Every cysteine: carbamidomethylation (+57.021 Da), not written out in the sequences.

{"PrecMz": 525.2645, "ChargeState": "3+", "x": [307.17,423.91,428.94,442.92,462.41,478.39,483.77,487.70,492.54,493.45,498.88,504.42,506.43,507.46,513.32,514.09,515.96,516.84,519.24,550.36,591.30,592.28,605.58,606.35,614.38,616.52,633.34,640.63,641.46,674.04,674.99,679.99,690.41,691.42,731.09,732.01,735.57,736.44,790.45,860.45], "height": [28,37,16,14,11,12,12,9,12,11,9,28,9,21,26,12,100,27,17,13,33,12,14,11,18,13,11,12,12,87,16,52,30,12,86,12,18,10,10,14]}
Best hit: INDDRGNVVEVSEK [0.99]
Modifications: none
Formula: C64H108N20O26
Precursor mass error: -1.7 ppm
Bond coverage: 7 of 13
Residues whose order the peaks leave open: D4-R5, G6-V8, V11-K14
Peak assignments: y12++ 674.04 | y13++ 731.09 | y5 591.30 | y6 690.41 | b5 614.38 | b8++ 442.92 | y11++ 616.52 | b9++ 492.54 | y6 isotope 691.42 | y5 isotope 592.28 | y4 462.41

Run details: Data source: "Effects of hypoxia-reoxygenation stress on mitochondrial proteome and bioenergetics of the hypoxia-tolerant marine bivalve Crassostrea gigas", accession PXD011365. Organism: Magallana gigas. Experimental condition: material: gill mitochondria; extract: phosphoprotein-enriched mitochondrial proteins. Proteolytic enzyme: trypsin. Fragment masses are of low resolution, good to about 0.5 m/z.